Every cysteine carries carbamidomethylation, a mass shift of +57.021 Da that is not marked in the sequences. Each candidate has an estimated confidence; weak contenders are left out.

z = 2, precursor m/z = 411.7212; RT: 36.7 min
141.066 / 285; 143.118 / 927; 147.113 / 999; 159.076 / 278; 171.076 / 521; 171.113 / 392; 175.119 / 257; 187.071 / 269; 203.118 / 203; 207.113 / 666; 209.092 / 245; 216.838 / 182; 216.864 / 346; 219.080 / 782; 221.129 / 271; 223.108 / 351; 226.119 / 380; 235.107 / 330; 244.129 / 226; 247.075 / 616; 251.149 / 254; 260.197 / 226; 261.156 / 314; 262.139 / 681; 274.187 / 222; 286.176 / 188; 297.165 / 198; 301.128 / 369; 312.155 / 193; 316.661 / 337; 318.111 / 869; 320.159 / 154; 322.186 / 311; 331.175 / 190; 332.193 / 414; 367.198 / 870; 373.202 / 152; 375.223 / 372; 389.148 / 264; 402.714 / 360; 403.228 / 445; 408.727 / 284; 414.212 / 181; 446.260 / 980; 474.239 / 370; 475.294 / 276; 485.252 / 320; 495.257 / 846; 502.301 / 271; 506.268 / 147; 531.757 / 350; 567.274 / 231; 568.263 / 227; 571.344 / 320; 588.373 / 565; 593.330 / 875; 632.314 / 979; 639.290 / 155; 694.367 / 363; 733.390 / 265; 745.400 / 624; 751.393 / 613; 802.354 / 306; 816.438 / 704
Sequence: AGTFALDK
Est. probability: 99%
Molecular formula: C37H59N9O12
Mass error: -0.6 ppm
Intensity explained: 27%
Bonds covered: 7 of 7
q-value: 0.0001
Species: Bos taurus
Stretches of unproven order: none
Ion assignments: [(147.113, "y1"), (446.260, "y4"), (593.330, "y5"), (367.198, "y7-H2O^2"), (262.139, "y2"), (751.393, "y7"), (375.223, "y3"), (694.367, "y6"), (402.714, "precursor-H2O^2"), (733.390, "y7-H2O"), (244.129, "y2-H2O"), (297.165, "y5^2"), (320.159, "TFA internal")]
Apparently also in the isolation window: VADMALHYANK (3+), giving b2 171.113, y2 261.156, y3 332.193, y4 495.257, y5 632.314, y6 745.400, y7 816.438

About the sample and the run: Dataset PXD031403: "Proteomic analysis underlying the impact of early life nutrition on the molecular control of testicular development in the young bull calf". This sample is of Bos taurus origin. Sample conditions: material: testes parenchyma. The protease used was trypsin. Data were collected with HCD fragmentation on Q Exactive.